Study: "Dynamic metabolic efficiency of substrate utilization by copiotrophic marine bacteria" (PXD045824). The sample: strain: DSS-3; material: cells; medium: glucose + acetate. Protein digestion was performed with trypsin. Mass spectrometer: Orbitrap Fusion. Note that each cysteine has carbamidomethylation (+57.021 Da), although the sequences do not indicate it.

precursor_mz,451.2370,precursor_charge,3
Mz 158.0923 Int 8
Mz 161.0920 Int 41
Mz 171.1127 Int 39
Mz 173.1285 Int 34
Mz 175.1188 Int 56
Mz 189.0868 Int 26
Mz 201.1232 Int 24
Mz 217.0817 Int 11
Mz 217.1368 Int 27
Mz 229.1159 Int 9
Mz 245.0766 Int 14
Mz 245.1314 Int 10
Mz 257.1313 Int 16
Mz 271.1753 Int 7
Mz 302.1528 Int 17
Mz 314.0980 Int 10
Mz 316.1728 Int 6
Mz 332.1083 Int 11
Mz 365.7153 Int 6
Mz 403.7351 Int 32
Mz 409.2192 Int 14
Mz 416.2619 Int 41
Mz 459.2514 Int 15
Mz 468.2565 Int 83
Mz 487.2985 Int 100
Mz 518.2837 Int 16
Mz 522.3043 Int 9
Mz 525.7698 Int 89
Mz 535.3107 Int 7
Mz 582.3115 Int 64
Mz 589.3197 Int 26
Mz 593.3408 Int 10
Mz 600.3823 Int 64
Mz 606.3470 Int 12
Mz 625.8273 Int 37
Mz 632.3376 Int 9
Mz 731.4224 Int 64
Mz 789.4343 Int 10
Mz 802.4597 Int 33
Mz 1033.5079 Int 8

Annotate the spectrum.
[(175.1188, "y1"), (535.3107, "y4"), (606.3470, "y5"), (403.7351, "y7++"), (468.2565, "y8++"), (525.7698, "y9++"), (582.3115, "y10++"), (625.8273, "y11++"), (189.0868, "b2"), (158.0923, "y1-NH3"), (518.2837, "y4-NH3"), (589.3197, "y5-NH3"), (789.4343, "y7-NH3"), (459.2514, "y8-H2O++"), (1033.5079, "y9-NH3"), (161.0920, "a2"), (173.1285, "internal-SI-CO"), (201.1232, "internal-SI"), (217.0817, "internal-ES"), (229.1159, "internal-ID"), (245.0766, "internal-DE"), (314.0980, "internal-DES-H2O"), (332.1083, "internal-DES")]

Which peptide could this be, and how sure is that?
TSIDESIAGFRR
P(correct): 0.99
Likely also present: VAMLAGALR/2 at m/z 451.27, with b2 171.1127, b3 302.1528, y4 416.2619, y5 487.2985, y6 600.3823, y7 731.4224, y8 802.4597